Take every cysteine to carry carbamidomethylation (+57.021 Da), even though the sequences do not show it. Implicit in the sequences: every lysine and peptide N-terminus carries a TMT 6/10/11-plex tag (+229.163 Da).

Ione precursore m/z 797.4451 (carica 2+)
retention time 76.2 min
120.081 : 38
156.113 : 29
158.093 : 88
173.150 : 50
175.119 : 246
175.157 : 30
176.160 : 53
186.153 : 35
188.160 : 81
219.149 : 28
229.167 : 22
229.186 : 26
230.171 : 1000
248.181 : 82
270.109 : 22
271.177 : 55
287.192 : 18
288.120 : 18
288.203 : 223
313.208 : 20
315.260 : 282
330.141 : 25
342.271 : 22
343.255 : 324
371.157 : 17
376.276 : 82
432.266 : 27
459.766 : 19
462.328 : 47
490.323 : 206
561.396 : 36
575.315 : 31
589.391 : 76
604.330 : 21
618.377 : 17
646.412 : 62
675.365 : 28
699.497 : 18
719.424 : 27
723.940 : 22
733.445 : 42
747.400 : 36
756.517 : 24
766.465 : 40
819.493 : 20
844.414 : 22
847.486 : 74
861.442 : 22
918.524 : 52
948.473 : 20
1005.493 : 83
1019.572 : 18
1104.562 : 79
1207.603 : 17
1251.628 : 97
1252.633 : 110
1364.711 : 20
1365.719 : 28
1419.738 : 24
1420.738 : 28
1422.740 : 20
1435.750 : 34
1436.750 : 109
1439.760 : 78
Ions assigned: 175.119 y1, 288.203 y2, 575.315 y5, 747.400 y7, 861.442 y8, 948.473 y9, 1005.493 y10, 1104.562 y11, 1251.628 y12, 343.255 b1, 490.323 b2, 589.391 b3, 646.412 b4, 733.445 b5, 847.486 b6, 918.524 b7, 1019.572 b8, 158.093 y1-17, 271.177 y2-17, 844.414 y8-17, 315.260 a1, 462.328 a2, 561.396 a3, 819.493 a6, 270.109 GTE-18 internal, 288.120 GTE internal, 330.141 GSNA internal, 120.081 imm. F, 230.171 whole tag, 1252.633 y12 iso1
Proposed peptides:
  IFVGSNATGTELR (0.99)
Elemental formula: C67[13C]4H117N18[15N]O22
Monoisotopic mass: 1592.8725 Da
Matched intensity: 74%
Cleavages seen: 10 of 12
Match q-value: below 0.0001
Protein match: Synaptotagmin-2 (Syt2, P46097)
Location: 377-389
Measured neutral mass: 1592.876 Da

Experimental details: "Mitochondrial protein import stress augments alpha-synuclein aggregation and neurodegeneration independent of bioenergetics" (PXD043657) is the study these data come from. The sample derives from Mus musculus. Recorded for this sample: material: spinal cord, Triton X-100 insoluble fraction; extract: 0.5% Triton X-100 insoluble fraction. The peptides come from proteins digested with trypsin. Spectra were acquired on Orbitrap Fusion Lumos.